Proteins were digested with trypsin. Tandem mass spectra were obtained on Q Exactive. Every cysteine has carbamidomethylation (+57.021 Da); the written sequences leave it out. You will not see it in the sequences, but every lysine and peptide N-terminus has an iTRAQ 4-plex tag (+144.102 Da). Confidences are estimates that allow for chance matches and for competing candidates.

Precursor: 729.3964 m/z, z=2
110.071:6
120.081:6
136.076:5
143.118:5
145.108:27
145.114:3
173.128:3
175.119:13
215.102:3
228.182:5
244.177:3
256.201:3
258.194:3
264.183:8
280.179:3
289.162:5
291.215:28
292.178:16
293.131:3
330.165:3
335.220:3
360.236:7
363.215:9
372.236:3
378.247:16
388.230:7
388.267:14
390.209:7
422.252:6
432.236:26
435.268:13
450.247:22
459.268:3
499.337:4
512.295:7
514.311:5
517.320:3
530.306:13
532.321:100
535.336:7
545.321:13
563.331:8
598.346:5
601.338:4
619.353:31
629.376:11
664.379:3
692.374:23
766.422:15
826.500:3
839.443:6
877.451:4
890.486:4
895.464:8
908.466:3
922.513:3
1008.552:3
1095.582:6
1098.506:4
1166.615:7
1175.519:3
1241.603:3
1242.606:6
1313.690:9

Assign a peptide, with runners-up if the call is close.
FASLEFSPGSK
Confidence in the match: near certain, 99%

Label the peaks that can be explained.
291.215 y1 +K | 378.247 y2 +S | 435.268 y3 +G | 532.321 y4 +P | 619.353 y5 +S | 766.422 y6 +F | 895.464 y7 +E | 1008.552 y8 +L | 1095.582 y9 +S | 1166.615 y10 +A | 292.178 b1 +F | 363.215 b2 +A | 450.247 b3 +S | 563.331 b4 +L | 692.374 b5 +E | 839.443 b6 +F | 360.236 y2-H2O | 514.311 y4-H2O | 601.338 y5-H2O | 877.451 y7-H2O | 432.236 b3-H2O | 545.321 b4-H2O | 908.466 b7-H2O | 264.183 a1 | 335.220 a2 | 422.252 a3 | 535.336 a4 | 664.379 a5 | 330.165 internal SLE | 120.081 immonium F | 145.108 intact tag

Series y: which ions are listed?
y1, y2, y3, y4, y5, y6, y7, y8, y9 and y10.

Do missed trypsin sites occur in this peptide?
No.